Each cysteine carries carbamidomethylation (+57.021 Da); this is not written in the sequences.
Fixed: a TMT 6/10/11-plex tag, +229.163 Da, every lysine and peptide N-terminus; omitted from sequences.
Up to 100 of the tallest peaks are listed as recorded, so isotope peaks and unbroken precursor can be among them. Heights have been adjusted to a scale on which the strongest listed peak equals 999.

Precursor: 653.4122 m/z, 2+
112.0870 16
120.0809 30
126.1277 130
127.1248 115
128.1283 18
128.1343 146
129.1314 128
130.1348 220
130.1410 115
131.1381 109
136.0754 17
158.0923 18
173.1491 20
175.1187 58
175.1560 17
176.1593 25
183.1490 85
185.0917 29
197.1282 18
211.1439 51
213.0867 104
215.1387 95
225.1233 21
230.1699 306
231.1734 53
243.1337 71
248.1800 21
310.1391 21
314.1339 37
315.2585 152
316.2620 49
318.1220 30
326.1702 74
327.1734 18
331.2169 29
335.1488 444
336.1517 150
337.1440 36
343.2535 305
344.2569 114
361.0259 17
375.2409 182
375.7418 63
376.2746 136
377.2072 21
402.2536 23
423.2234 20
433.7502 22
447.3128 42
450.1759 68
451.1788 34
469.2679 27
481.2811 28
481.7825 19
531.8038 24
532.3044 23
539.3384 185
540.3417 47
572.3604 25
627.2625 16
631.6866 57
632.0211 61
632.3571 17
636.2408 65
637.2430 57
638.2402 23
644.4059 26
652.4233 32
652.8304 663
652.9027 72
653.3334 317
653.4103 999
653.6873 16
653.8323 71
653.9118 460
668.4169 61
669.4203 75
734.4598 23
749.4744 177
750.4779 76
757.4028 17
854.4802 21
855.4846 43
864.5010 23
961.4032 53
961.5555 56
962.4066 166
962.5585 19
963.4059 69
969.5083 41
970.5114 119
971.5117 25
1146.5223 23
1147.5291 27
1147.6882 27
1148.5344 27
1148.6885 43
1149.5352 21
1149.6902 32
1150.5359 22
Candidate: TAGISSLAK
Posterior probability: 0.90
Modified residues: only the fixed ones | Error: +2.2 ppm | Precursor neutral mass: 1304.810 Da
Fragment assignments:
m/z 653.4103: precursor 2+
m/z 653.9118: precursor 2+ iso1
m/z 230.1699: whole tag
m/z 130.1348: reporter
m/z 128.1343: reporter
m/z 376.2746: y1
m/z 126.1277: reporter
m/z 129.1314: reporter
m/z 130.1410: reporter
m/z 127.1248: reporter
m/z 131.1381: reporter
m/z 231.1734: whole tag iso1
m/z 447.3128: y2
m/z 331.2169: b1
m/z 644.4059: precursor-H2O 2+
m/z 572.3604: b4
m/z 402.2536: b2
m/z 734.4598: y5
m/z 128.1283: reporter
Probably mixed in: LPLDADDCR, charge 2, m/z 652.33; its peaks: y1 175.1187, y2 335.1488, y3 450.1759, y5 636.2408, b4 668.4169, b6 854.4802, y8 961.4032, b7 969.5083

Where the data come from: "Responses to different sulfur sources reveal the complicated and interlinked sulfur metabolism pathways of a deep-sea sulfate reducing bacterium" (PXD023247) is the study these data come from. The sample was prepared from Oceanidesulfovibrio marinus. Recorded for this sample: run type: fraction series; strain: CS1; material: cells. Digestion was done with trypsin. Precursors were fragmented using HCD; instrument: Q Exactive Plus.